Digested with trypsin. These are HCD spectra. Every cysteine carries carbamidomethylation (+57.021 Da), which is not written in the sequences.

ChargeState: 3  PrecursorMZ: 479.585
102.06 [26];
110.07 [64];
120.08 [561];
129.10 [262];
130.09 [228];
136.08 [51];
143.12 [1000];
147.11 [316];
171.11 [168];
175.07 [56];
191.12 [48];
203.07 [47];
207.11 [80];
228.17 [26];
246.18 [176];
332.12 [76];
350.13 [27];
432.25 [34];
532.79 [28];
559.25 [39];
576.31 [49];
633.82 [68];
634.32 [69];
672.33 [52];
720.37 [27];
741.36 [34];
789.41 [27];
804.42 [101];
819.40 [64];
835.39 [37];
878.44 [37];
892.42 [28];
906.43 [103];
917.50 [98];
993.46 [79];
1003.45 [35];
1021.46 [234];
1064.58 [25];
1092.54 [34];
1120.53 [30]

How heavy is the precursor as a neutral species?
Using (m/z − 1.00728) × 3, the mass is 1435.733 Da.

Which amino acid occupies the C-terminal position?
The residue is lysine (K).

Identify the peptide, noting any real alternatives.
GLDSFLTRDGEVK (prob. 99%)

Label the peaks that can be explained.
147.11 y1, 246.18 y2, 432.25 y4, 804.42 y7, 917.50 y8, 1064.58 y9, 532.79 y9^2, 576.31 y10^2, 633.82 y11^2, 171.11 b2, 129.10 y1-H2O, 130.09 y1-NH3, 228.17 y2-H2O, 143.12 a2, 175.07 int. DS-CO, 203.07 int. DS, 332.12 int. DSF-H2O, 350.13 int. DSF, 102.06 immonium E, 120.08 immonium F, 634.32 y11^2 isotope

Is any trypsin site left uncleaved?
No cut occurred after R8, so the count is 1.

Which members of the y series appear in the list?
y1, y2, y4, y7, y8, y9, y10 and y11.

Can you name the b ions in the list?
b2.